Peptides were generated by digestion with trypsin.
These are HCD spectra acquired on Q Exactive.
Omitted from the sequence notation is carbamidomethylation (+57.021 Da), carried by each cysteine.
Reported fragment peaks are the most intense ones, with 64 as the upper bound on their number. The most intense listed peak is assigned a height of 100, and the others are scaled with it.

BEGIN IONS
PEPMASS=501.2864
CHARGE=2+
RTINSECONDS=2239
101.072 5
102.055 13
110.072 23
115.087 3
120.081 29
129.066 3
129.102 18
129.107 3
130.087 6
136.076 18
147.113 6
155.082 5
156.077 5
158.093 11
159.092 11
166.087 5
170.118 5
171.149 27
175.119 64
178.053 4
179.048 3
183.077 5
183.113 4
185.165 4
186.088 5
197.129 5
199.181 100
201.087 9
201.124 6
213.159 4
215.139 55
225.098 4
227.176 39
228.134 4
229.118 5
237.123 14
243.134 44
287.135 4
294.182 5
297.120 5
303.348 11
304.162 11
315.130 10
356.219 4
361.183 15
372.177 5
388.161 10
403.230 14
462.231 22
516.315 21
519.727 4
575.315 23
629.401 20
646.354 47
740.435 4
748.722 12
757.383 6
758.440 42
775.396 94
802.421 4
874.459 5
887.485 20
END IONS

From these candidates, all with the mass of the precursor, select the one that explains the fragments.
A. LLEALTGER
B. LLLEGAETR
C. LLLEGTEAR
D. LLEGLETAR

It's A: LLEALTGER. Compare the matched b and y ions: 9 for A, 3 for B, 3 for C and 5 for D.

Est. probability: 99%
Peak labels: 175.119 is y1, 304.162 is y2, 361.183 is y3, 462.231 is y4, 575.315 is y5, 646.354 is y6, 775.396 is y7, 227.176 is b2, 356.219 is b3, 158.093 is y1-NH3, 287.135 is y2-NH3, 757.383 is y7-H2O, 199.181 is a2, 183.077 is internal EA-H2O, 197.129 is internal LT-H2O, 201.087 is internal EA, 215.139 is internal LT, 243.134 is internal LE, 102.055 is imm E